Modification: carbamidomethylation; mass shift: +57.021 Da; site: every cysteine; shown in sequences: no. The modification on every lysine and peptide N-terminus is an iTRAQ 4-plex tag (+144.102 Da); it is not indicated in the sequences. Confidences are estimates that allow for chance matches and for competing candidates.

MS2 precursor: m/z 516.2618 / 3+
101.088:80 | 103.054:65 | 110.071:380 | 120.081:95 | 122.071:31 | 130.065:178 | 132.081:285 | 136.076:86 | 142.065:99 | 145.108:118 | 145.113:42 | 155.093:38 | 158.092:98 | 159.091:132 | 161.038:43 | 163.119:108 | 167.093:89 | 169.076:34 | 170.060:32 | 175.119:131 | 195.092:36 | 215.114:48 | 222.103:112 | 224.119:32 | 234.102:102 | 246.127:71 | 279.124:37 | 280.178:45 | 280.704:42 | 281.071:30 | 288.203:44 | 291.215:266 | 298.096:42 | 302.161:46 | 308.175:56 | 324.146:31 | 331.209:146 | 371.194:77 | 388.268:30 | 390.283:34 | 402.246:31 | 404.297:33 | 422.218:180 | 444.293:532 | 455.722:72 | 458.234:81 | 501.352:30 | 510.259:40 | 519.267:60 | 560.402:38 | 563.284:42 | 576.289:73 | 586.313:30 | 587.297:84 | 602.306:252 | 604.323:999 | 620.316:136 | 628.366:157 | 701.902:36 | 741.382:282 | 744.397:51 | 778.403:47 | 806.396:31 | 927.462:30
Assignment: YNPTWHCIVGR
Confidence in the match: 0.99
Calculated mass: 1545.7633 Da; Matched intensity: 61%; Bond coverage: 9 of 10; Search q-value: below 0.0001; Measured neutral mass: 1545.764 Da; Residues the ladder does not order: V9-G10
Peak labels:
ion	m/z
y5	604.323
y4	444.293
imm H	110.071
y6	741.382
b4-H2O	602.306
b2	422.218
y3	331.209
b4	620.316
imm W	159.091
y1	175.119
intact tag	145.108
y1-NH3	158.092
imm Y	136.076
y5-NH3	587.297
y6^2+	371.194
y7-NH3^2+	455.722
b3	519.267
b1	308.175
y2-NH3	215.114
a5	778.403
a1	280.178
y9^2+	563.284
int. HC	298.096
p-H2O^3+	510.259
int. WH	324.146
b5	806.396
y7	927.462

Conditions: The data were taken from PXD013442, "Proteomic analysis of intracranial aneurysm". Organism of origin: Homo sapiens. The study examines the proteomic basis of intracranial aneurysm formation, rupture and subsequent cerebral vasospasm. Pooled brain vessel tissue and serum from three patient subgroups with intracranial aneurysm and a control group without cerebrovascular disorder were compared by iTRAQ labelling, with each run holding all four groups. Recorded for this sample: material: brain vessel tissue; groups in itraq mix: control and three intracranial aneurysm subgroups (pooled). The digesting enzyme was trypsin. Precursors were fragmented using HCD; instrument: LTQ Orbitrap.